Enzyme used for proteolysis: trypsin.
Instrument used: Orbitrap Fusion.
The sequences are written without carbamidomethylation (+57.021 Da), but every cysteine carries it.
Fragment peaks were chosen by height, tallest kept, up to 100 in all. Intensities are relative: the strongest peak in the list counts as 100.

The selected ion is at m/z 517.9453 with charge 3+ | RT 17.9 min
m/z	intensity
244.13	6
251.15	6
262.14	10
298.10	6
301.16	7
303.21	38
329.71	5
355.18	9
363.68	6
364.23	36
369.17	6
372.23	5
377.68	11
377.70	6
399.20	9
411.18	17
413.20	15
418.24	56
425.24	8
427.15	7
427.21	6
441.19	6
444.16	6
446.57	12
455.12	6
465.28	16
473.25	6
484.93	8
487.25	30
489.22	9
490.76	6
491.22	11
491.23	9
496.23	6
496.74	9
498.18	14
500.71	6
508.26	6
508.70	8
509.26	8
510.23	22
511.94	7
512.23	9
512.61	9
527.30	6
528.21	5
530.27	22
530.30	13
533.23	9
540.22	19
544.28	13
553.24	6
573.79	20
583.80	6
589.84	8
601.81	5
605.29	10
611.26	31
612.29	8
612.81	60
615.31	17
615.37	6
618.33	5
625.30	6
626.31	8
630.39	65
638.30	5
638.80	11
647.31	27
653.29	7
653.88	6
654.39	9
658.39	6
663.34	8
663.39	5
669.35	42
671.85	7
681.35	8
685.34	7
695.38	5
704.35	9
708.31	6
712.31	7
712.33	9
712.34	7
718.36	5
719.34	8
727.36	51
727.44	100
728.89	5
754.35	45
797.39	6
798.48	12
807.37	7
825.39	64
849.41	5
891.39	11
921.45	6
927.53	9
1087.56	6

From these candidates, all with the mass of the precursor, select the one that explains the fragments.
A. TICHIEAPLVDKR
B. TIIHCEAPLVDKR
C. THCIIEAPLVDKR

B. Matched b and y ion counts: 13 for A, 16 for B and 12 for C.

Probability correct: 99%
Fragment assignments:
303.21: y2 +KR
418.24: y3 +D
630.39: y5 +LV
727.44: y6 +P
364.23: y6 2+
798.48: y7 +A
927.53: y8 +E
1087.56: y9 +C
544.28: y9 2+
612.81: y10 2+ +H
669.35: y11 2+ +I
465.28: b4
754.35: b6 +CE
377.68: b6 2+
825.39: b7 +A
413.20: b7 2+
807.37: b7-H2O
509.26: b9-H2O 2+
797.39: a7
511.94: p-H2O 3+
251.15: IH internal
298.10: HC internal
425.24: PLVD internal
540.22: IHCE internal